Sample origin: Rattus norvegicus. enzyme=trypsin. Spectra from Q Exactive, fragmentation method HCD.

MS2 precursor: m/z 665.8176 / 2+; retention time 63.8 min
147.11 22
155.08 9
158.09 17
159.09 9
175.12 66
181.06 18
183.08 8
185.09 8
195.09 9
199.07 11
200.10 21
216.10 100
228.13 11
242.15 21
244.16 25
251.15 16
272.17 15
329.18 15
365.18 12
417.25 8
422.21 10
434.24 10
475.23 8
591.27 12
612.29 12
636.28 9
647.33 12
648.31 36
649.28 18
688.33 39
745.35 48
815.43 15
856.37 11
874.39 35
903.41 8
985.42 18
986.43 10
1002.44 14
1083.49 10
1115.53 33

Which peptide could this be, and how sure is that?
SQLQEGPPEW[+31.9898]K, probability 0.90

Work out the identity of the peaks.
147.11 = y1, 155.08 = int(GP), 159.09 = immonium W, 199.07 = b2-NH3, 216.10 = b2, 242.15 = int(QL), 329.18 = b3, 365.18 = y2, 591.27 = y4, 688.33 = y5, 745.35 = y6, 856.37 = y7-H2O, 874.39 = y7, 985.42 = y8-NH3, 1115.53 = y9

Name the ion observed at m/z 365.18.
For m/z 365.18, the assignment is y2: the last 2 residues (WK), charge 1+.

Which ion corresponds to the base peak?
The ion b2 gives the peak at m/z 216.10; it corresponds to the first 2 residues (SQ), charge 1+.

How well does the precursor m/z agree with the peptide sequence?
From the calculated m/z, 665.8173, an error of +0.4 ppm follows.

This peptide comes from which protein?
Fibrinogen alpha chain (Fga, P06399), residues 240 to 250; the same sequence is also encoded elsewhere (other genes: 1).